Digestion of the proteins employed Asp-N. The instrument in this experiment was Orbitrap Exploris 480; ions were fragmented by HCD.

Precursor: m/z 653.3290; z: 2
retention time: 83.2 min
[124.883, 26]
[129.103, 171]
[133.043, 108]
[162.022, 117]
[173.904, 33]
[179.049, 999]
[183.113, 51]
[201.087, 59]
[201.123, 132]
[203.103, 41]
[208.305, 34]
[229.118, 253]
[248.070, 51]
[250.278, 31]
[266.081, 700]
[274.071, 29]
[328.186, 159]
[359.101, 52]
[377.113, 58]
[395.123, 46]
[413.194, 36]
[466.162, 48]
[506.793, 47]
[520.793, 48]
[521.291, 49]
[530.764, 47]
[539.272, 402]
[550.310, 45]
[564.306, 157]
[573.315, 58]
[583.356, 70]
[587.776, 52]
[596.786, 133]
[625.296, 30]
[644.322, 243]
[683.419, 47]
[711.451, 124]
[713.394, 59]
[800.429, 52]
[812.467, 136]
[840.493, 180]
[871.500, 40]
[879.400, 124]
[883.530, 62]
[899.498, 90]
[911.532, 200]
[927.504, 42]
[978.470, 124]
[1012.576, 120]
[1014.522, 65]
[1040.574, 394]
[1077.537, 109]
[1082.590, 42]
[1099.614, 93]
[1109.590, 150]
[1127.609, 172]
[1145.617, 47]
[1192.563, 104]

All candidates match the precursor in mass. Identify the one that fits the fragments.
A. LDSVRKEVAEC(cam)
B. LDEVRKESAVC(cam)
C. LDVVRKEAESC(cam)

(C)
Looking at matched b and y ions, we get 8 for A, 8 for B and 20 for C.

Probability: 0.99
Annotation: 133.043 is imm. C(cam), 179.049 is y1, 201.087 is int EA, 201.123 is a2, 229.118 is b2, 248.070 is y2-H2O, 266.081 is y2, 328.186 is b3, 377.113 is y3-H2O, 395.123 is y3, 466.162 is y4, 520.793 is b9++, 521.291 is b9++ iso1, 530.764 is y9-NH3++, 539.272 is y9++, 564.306 is b10++, 583.356 is b5, 587.776 is y10-H2O++, 596.786 is y10++, 644.322 is precursor-H2O++, 711.451 is b6, 840.493 is b7, 879.400 is y7, 911.532 is b8, 978.470 is y8, 1012.576 is a9, 1040.574 is b9, 1077.537 is y9, 1099.614 is a10, 1109.590 is b10-H2O, 1127.609 is b10, 1192.563 is y10